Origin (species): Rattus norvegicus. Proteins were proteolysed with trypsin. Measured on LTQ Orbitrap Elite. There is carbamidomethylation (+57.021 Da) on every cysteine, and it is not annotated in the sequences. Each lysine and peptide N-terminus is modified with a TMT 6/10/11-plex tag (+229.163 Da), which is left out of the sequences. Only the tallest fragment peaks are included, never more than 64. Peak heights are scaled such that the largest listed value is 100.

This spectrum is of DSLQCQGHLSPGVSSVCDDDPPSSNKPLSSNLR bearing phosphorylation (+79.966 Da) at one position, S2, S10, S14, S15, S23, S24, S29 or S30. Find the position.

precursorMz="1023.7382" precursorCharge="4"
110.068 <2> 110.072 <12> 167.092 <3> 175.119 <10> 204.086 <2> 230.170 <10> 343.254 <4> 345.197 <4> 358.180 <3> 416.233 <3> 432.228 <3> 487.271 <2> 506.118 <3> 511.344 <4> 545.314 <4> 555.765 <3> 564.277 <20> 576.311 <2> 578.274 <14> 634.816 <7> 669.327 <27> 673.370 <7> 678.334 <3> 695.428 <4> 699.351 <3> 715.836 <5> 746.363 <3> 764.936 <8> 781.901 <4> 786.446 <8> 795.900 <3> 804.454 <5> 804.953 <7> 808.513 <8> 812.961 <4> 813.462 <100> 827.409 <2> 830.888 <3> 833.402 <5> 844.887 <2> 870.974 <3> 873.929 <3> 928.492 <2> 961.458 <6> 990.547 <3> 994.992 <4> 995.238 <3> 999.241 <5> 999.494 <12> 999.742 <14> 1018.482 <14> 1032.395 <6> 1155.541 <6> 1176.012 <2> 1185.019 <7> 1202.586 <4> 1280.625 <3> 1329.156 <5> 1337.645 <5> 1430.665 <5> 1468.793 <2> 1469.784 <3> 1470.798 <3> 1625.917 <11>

S10, not S14, is consistent with y20++ at 1202.586, y22++ at 1280.625 and y23++ at 1329.156. For y20++ at 1202.586, y22++ at 1280.625 and y23++ at 1329.156, S10 gives a match and placement on S15 gives none. It is S10, and not S2, that fits b8++ at 578.274, b4 at 673.370 and b7 at 1018.482. The modification is located at S10, i.e. DSLQCQGHLS(ph)PGVSSVCDDDPPSSNKPLSSNLR.

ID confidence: 99%
Marked peaks:
immonium H: 110.072
y1: 175.119
whole tag: 230.170
b1: 345.197
b2: 432.228
internal-CDDD: 506.118
b3: 545.314
y5: 576.311
b8++: 578.274
b9++: 634.816
b10-H3PO4++: 669.327
b4: 673.370
b12-H3PO4++: 746.363
y12++: 764.936
y7: 786.446
b13-H3PO4++: 795.900
y13-H2O++: 804.454
y13-NH3++: 804.953
y13++: 813.462
b5: 833.402
b13++: 844.887
y14++: 870.974
y15++: 928.492
b6: 961.458
p-H3PO4++++: 999.241
p-H3PO4++++ 13C: 999.494
p-H3PO4++++ 13C2: 999.742
b7: 1018.482
b8: 1155.541
b20-H3PO4++: 1185.019
y20++: 1202.586
y22++: 1280.625
y23++: 1329.156
b10-H3PO4: 1337.645
y13: 1625.917